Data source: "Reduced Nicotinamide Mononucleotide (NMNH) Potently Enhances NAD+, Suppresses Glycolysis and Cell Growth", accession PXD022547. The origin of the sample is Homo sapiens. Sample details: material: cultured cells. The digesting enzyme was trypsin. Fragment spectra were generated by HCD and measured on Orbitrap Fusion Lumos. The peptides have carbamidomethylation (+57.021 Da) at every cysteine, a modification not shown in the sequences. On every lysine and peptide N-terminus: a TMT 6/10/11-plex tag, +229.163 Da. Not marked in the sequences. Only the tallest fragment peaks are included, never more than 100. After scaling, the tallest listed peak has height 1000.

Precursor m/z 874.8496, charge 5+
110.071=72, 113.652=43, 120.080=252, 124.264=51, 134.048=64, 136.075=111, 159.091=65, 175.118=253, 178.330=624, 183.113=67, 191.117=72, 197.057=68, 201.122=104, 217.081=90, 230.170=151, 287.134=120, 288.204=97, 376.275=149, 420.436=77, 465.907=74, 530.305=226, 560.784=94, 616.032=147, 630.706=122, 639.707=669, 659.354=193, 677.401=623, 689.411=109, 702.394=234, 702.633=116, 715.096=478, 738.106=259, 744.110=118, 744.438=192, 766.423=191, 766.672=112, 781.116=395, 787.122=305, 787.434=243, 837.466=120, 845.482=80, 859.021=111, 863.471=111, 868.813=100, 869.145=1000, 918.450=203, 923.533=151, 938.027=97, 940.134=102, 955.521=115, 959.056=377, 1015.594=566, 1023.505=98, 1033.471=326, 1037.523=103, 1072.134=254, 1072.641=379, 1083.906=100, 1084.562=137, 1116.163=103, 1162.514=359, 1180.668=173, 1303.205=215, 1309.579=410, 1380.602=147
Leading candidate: KLAMAKQEEEALLSEMDVTGQAFEDMQEQNIR (0.99)
Elemental formula: C178[13C]12H312N45[15N]3O62S3
Mass error: -2.2 ppm
Matched intensity: 64%
Bond coverage: 17 of 31
Taxon: Homo sapiens
Interpreted peaks: Imm-F = 120.08; y1 = 175.12; int(LS-H2O) = 183.11; int(LS) = 201.12; int(SE) = 217.08; whole tag = 230.17; int(TGQ) = 287.13; y2 = 288.20; y4 = 530.31; b10^3+ = 616.03; b11^3+ = 639.71; y5 = 659.35; b12^3+ = 677.40; b13^3+ = 715.10; b14^3+ = 744.11; b14^3+ isotope = 744.44; b15^3+ = 787.12; b9^2+ = 859.02; b17^3+ = 869.15; y7 = 918.45; b10^2+ = 923.53; b11^2+ = 959.06; b12^2+ = 1015.59; y8 = 1033.47; b13^2+ = 1072.13; b13^2+ isotope = 1072.64; y9 = 1162.51; b17^2+ = 1303.21; y10 = 1309.58; y11 = 1380.60